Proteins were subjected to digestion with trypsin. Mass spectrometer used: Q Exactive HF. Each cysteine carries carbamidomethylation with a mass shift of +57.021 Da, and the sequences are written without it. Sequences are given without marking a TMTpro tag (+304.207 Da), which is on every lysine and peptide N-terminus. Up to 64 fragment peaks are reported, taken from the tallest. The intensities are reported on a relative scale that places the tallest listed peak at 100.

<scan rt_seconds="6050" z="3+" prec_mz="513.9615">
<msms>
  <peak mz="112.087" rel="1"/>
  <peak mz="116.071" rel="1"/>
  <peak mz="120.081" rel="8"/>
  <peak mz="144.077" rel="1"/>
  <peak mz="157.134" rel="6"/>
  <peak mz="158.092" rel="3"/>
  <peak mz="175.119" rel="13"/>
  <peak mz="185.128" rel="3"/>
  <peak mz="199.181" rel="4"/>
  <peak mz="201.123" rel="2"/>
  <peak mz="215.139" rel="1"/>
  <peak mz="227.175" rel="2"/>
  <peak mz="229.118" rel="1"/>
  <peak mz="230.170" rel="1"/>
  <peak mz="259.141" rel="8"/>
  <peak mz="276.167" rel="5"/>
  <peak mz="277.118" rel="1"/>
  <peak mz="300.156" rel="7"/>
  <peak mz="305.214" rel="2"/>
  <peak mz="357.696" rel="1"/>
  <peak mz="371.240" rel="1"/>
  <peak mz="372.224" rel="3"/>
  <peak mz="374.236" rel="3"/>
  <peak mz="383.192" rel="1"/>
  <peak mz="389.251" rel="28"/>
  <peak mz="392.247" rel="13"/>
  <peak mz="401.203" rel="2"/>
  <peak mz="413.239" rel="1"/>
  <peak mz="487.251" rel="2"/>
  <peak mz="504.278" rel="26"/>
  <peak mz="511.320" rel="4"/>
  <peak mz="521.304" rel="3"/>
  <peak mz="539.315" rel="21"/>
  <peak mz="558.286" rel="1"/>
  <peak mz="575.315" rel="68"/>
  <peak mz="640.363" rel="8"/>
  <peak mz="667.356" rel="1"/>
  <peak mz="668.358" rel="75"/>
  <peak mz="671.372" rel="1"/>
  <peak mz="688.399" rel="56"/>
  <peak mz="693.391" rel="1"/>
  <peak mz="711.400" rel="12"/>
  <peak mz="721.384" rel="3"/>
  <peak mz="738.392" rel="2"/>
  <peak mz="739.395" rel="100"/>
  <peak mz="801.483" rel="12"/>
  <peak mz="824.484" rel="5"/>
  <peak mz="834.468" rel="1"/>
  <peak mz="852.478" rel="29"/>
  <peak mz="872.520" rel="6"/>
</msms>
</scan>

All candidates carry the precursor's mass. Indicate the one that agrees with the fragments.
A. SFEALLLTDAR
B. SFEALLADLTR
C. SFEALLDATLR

B
Count the b and y ions that match: 10 for A, 13 for B and 11 for C.

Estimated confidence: secure
Annotation:
m/z 175.119: y1
m/z 276.167: y2
m/z 389.251: y3
m/z 504.278: y4
m/z 575.315: y5
m/z 688.399: y6
m/z 801.483: y7
m/z 872.520: y8
m/z 392.247: b1
m/z 539.315: b2
m/z 668.358: b3
m/z 739.395: b4
m/z 852.478: b5
m/z 158.092: y1-NH3
m/z 259.141: y2-NH3
m/z 371.240: y3-H2O
m/z 372.224: y3-NH3
m/z 487.251: y4-NH3
m/z 558.286: y5-NH3
m/z 671.372: y6-NH3
m/z 521.304: b2-H2O
m/z 721.384: b4-H2O
m/z 834.468: b5-H2O
m/z 511.320: a2
m/z 640.363: a3
m/z 711.400: a4
m/z 824.484: a5
m/z 157.134: int. AL-CO
m/z 185.128: int. AL
m/z 199.181: int. LL-CO
m/z 201.123: int. DL-CO
m/z 215.139: int. LT
m/z 227.175: int. LL
m/z 229.118: int. DL
m/z 277.118: int. FE
m/z 300.156: int. LAD
m/z 401.203: int. ADLT
m/z 413.239: int. LLAD
m/z 112.087: Imm-R-NH3
m/z 120.081: Imm-F
m/z 305.214: intact tag